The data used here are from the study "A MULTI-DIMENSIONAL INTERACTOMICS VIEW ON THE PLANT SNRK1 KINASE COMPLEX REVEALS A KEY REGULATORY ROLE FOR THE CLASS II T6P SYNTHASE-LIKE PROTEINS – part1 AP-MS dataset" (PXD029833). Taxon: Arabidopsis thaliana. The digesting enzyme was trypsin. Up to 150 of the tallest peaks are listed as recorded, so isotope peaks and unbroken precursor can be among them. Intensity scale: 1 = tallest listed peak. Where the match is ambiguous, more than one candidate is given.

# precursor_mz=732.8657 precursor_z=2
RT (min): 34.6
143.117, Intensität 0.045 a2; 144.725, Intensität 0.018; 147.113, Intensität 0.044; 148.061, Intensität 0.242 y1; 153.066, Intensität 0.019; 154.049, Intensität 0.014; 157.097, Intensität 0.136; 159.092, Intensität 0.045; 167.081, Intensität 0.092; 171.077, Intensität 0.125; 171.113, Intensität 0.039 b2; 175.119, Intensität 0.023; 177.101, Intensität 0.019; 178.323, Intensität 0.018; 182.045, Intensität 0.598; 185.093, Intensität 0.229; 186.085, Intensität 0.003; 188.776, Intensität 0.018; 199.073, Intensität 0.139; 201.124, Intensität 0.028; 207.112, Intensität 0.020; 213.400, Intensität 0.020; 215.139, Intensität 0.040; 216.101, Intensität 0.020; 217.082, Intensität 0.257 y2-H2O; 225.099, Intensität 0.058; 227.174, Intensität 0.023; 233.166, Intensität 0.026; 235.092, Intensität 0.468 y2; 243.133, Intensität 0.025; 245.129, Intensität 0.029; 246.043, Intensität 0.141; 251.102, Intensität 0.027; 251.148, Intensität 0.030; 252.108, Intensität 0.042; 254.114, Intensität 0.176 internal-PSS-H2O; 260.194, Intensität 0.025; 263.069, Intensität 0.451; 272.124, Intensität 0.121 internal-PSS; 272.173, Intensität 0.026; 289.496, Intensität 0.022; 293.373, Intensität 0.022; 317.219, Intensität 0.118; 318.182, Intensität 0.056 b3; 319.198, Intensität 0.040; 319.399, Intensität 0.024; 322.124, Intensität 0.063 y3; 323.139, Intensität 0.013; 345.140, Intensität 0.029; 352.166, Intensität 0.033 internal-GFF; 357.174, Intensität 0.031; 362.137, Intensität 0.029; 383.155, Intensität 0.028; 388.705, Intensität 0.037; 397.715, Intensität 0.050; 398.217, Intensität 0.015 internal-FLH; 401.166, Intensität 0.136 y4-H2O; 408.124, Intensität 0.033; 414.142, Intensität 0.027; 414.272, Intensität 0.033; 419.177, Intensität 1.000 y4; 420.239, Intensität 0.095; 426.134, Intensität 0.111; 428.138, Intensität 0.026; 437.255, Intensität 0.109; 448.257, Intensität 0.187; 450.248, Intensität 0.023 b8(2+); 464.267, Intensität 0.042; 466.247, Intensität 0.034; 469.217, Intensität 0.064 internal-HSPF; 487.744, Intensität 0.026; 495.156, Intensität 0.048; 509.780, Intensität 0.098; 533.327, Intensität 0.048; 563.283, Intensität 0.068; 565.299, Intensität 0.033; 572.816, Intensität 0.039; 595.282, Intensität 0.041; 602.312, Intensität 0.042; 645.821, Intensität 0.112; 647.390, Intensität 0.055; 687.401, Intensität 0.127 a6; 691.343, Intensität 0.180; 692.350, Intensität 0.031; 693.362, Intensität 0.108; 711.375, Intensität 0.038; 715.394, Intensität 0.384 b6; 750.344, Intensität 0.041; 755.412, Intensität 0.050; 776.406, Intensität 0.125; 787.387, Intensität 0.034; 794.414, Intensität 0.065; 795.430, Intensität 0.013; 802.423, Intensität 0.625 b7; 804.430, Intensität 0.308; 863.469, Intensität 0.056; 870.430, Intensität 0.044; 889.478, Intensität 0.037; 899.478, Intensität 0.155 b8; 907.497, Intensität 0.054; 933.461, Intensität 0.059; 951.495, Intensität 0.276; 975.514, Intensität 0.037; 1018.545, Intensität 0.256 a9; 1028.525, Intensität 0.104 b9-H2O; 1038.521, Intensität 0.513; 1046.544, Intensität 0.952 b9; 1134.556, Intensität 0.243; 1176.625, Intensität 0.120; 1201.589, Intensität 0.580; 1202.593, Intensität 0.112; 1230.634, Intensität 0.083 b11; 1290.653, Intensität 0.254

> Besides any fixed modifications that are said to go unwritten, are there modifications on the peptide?
No modification to report.

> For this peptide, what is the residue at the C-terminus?
E (glutamate).

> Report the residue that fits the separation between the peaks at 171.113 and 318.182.
The observed gap, 147.069, agrees with the residue mass of phenylalanine (F), 147.068.

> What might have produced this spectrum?
#1 LGFFLHSPFPSSE: 0.95

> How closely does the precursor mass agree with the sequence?
Referenced to the computed m/z of 732.8615, the error is +5.7 ppm.